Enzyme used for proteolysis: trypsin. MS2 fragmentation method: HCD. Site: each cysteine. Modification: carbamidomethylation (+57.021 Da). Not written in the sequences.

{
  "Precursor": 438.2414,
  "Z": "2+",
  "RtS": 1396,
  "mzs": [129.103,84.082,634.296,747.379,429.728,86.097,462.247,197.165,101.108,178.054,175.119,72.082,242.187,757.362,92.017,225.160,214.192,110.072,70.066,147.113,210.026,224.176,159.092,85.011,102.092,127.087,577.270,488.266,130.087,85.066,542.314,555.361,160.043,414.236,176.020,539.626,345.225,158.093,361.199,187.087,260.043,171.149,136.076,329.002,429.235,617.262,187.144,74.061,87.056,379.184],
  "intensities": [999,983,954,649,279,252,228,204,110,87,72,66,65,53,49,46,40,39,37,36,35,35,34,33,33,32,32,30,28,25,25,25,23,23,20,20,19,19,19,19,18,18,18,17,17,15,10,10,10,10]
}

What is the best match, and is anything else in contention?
{"KIGDTWR": 0.99}

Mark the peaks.
74.061 [imm(T)], 84.082 [imm(K-NH3)], 86.097 [imm(L/I)], 101.108 [a1], 158.093 [y1-NH3], 159.092 [imm(W)], 175.119 [y1], 214.192 [a2], 224.176 [b2-H2O], 225.160 [b2-NH3], 242.187 [b2], 361.199 [y2], 414.236 [b4], 429.235 [precursor-H2O++], 429.728 [precursor-NH3++], 462.247 [y3], 577.270 [y4], 634.296 [y5], 747.379 [y6]

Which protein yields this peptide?
Fibronectin (FN1, P02751), residues 149 to 155.

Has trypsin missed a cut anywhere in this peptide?
1 altogether: after K1.

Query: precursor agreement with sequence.
By calculation the m/z is 438.2403, which means an error of +2.4 ppm.

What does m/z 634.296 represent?
The peak at m/z 634.296 comes from y5, that is, the last 5 residues (GDTWR), charge 1+.